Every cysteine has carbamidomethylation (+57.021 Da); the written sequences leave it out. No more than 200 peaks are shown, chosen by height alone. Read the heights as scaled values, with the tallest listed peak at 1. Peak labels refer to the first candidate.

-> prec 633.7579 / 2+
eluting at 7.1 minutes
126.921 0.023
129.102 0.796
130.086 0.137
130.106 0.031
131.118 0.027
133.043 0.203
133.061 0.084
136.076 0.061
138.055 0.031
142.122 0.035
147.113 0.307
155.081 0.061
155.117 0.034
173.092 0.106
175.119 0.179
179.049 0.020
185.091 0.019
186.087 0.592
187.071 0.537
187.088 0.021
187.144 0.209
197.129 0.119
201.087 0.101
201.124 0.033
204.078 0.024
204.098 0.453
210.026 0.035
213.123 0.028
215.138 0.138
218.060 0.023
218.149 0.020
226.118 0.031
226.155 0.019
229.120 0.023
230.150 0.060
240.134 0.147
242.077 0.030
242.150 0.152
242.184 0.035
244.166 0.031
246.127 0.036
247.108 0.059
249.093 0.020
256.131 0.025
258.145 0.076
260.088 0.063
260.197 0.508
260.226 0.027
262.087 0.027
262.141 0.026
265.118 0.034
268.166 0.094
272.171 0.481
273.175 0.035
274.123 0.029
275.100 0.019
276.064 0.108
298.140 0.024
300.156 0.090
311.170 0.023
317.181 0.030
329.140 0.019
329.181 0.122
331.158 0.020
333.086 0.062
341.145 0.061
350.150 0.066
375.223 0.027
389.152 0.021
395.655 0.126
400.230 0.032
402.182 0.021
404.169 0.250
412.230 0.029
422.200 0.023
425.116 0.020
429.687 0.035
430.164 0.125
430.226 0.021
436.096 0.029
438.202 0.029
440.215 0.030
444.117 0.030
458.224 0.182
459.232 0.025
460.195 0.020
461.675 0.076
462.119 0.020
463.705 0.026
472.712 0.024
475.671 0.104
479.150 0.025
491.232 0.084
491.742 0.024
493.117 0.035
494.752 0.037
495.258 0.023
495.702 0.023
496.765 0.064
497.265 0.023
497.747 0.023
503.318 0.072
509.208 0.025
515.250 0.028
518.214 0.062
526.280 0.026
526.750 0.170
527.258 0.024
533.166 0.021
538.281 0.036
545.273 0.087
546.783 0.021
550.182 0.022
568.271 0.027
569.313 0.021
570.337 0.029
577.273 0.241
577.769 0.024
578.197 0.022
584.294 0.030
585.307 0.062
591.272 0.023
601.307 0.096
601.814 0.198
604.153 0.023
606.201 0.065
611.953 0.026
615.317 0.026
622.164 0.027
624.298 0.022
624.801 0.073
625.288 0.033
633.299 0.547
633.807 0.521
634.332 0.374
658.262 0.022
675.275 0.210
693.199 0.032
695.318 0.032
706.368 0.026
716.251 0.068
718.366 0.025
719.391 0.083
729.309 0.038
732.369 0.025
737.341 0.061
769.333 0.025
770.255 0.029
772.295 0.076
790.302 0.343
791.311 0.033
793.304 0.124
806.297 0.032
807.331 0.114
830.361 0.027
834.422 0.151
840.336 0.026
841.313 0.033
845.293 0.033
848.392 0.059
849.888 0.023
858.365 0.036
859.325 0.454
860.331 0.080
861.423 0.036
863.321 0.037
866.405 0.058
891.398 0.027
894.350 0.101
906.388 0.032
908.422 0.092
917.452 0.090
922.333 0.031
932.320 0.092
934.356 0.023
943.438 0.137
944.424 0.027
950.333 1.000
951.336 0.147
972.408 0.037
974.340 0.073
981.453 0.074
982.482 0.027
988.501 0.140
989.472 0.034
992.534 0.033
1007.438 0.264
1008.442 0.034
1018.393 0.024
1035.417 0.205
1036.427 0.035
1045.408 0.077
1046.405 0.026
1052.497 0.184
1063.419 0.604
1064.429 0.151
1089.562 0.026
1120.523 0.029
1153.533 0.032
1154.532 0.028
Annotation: 204.098 is y2+ | 317.181 is y3+ | 258.145 is b2+ | 329.181 is b3+ | 458.224 is b4+ | 515.250 is b5+ | 675.275 is b6+ | 790.302 is b7+ | 395.655 is b7++ | 950.333 is b8+ | 475.671 is b8++ | 1063.419 is b9+ | 186.087 is y2-H2O+ | 187.071 is y2-NH3+ | 300.156 is y3-NH3+ | 240.134 is b2-H2O+ | 311.170 is b3-H2O+ | 440.215 is b4-H2O+ | 329.140 is b6-H2O++ | 772.295 is b7-H2O+ | 932.320 is b8-H2O+ | 1045.408 is b9-H2O+ | 230.150 is a2+ | 922.333 is a8+ | 1035.417 is a9+ | 333.086 is internal GCD | 402.182 is internal CLQ | 436.096 is internal CDC | 493.117 is internal GCDC | 133.043 is immonium C(cam) | 459.232 is b4+ M+1 | 791.311 is b7+ M+1 | 951.336 is b8+ M+1 | 1036.427 is a9+ M+1 | 1046.405 is b9-H2O+ M+1 | 1064.429 is b9+ M+1
Top hit: KEAEGCDCLQG
Confidence: 99%
Modified residues: only the fixed ones | Formula: C48H79N15O21S2 | Mass error: -0.3 ppm | Share of listed intensity explained: 33% | Termini: one end was not made by the enzyme | Residues whose order the peaks leave open: K1-E2, Q10-G11

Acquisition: Protease: trypsin. Frag. method: HCD.